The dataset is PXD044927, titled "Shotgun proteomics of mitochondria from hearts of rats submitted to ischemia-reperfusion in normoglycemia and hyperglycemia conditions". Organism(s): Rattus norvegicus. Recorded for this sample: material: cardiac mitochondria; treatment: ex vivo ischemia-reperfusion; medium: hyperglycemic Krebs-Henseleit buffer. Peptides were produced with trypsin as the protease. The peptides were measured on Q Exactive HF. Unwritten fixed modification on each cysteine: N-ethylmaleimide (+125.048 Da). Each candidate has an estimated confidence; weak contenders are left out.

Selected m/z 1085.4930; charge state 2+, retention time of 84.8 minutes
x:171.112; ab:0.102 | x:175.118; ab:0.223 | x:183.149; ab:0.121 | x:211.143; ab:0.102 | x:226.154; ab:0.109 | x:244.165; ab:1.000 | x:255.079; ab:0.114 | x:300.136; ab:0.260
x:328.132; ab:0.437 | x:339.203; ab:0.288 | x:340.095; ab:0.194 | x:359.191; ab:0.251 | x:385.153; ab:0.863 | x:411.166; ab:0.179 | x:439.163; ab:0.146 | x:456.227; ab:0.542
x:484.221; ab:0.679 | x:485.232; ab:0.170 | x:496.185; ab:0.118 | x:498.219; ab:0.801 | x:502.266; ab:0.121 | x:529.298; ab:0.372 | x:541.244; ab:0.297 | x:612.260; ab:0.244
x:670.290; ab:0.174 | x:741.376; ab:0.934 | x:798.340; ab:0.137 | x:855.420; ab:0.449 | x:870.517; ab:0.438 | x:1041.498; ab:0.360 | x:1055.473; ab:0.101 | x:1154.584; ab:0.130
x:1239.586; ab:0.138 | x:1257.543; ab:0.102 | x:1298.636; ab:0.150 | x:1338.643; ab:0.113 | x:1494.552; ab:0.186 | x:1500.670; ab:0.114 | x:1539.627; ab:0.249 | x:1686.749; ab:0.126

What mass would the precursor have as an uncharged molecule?
Mass (neutral) 2168.971 Da, computed as (m/z − 1.00728) × 2.

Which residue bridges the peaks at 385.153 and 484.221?
The separation is 99.068, consistent with valine (V) at residue mass 99.068.

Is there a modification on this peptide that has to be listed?
Modifications to report: none.

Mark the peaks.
[(171.112, "internal GI"), (226.154, "y2-H2O"), (244.165, "y2"), (300.136, "a2"), (328.132, "b2"), (359.191, "y3"), (385.153, "b3"), (456.227, "a4"), (484.221, "b4"), (498.219, "internal PDGID"), (529.298, "y5"), (541.244, "b5"), (670.290, "b6"), (741.376, "y7"), (855.420, "y8"), (1041.498, "y9"), (1154.584, "y10"), (1298.636, "y12"), (1686.749, "y16")]

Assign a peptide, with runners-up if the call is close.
{"CVGVGESDGSIWNPDGIDPK": "99%"}

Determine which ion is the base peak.
The annotation at m/z 244.165 is y2, which stands for the last 2 residues (PK), charge 1+.